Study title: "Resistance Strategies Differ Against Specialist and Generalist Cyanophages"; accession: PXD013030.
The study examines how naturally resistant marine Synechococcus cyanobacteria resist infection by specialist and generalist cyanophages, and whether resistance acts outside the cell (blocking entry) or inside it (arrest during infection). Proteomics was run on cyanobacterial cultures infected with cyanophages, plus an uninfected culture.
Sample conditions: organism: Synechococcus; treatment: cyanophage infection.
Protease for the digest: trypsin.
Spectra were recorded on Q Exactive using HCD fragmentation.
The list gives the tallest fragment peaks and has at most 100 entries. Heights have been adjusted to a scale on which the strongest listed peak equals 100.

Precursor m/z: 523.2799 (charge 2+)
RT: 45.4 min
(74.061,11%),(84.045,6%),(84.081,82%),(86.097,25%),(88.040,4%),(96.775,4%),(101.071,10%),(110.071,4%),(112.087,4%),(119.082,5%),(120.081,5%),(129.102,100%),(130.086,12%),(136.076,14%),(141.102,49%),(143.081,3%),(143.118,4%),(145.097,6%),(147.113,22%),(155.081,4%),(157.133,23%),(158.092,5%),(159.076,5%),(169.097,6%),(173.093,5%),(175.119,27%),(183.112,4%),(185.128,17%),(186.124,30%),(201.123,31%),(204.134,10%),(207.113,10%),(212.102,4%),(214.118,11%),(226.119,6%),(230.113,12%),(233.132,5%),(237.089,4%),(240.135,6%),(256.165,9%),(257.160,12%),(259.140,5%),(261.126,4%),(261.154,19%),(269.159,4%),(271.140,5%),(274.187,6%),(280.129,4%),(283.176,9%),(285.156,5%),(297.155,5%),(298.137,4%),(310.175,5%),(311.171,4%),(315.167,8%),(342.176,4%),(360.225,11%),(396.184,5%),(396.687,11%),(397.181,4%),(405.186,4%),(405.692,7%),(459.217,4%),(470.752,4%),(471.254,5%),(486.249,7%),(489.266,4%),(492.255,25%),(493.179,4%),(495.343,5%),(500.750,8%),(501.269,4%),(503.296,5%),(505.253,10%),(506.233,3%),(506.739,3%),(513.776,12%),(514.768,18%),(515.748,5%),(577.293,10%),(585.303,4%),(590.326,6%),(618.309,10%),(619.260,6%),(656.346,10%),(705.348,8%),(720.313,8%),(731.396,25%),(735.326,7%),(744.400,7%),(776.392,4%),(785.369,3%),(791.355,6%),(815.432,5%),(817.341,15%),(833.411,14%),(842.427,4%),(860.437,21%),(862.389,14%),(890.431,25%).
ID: [+57.0215]-KEIEEVGGK
Conf.: 0.75
Alternative assignments: K[+57.0215]EIEEVGGK (0.15)
Positional isomers that this scan does not fully resolve.
Matched peaks, assuming the first: 84.045 E-H2O immonium; 84.081 K-NH3 immonium; 86.097 L/I immonium; 129.102 y1-H2O; 130.086 y1-NH3; 147.113 y1; 186.124 b1; 204.134 y2; 214.118 internal VGG; 261.154 y3; 297.155 b2-H2O; 298.137 b2-NH3; 315.167 b2; 360.225 y4; 471.254 y5-H2O; 489.266 y5; 514.768 p-NH3++; 618.309 y6; 731.396 y7; 842.427 b7; 860.437 y8